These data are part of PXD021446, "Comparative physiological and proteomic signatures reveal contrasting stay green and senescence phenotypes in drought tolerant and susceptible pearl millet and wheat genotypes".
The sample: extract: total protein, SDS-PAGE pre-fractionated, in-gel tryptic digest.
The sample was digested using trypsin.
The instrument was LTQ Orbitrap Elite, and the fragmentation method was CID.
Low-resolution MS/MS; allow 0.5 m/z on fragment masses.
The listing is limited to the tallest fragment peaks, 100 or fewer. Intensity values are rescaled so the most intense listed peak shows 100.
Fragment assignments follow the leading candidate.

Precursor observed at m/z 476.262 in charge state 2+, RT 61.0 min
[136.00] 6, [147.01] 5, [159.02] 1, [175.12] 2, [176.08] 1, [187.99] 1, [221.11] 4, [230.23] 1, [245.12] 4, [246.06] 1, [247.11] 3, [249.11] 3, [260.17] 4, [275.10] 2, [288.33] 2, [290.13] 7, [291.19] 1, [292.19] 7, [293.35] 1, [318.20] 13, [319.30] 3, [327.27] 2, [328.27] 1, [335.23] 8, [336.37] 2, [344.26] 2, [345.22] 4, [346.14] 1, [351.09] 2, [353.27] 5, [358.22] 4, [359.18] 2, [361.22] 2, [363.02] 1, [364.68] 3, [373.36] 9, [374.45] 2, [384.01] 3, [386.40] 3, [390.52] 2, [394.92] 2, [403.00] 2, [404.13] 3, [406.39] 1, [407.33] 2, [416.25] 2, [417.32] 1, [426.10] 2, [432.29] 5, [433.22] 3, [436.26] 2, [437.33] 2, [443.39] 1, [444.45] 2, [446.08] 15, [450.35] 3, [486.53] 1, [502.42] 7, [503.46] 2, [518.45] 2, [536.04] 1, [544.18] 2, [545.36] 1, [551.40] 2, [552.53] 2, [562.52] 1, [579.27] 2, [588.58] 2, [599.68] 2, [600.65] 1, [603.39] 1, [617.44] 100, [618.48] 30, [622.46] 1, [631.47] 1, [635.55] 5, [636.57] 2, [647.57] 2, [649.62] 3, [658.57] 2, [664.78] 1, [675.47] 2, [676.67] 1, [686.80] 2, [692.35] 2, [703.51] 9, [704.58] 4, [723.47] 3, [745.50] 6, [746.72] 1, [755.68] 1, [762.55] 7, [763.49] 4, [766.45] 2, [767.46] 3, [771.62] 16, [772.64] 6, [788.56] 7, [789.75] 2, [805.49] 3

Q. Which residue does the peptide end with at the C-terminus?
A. Lysine, symbol K.

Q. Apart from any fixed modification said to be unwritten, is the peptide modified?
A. Yes. Modification entry: carbamylation on K2.

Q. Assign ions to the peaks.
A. y2 +IK at 260.17, y3 +L at 373.36, y4 +E at 502.42, y5 +D at 617.44, y6 +K[+43.0058] at 788.56, b2 +YK[+43.0058] at 335.23, b3 +D at 450.35, b4 +E at 579.27, b5 +L at 692.35, b6 +I at 805.49, y6-NH3 at 771.62, b2-NH3 at 318.20, b3-H2O at 432.29, b5-NH3 at 675.47, y3 isotope at 374.45, y4 isotope at 503.46, y5 isotope at 618.48, y6-NH3 isotope at 772.64, y6 isotope at 789.75

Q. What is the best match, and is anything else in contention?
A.
1) YK[+43.0058]DELIK (prob. 85%)

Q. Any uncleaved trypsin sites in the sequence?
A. No missed cleavages.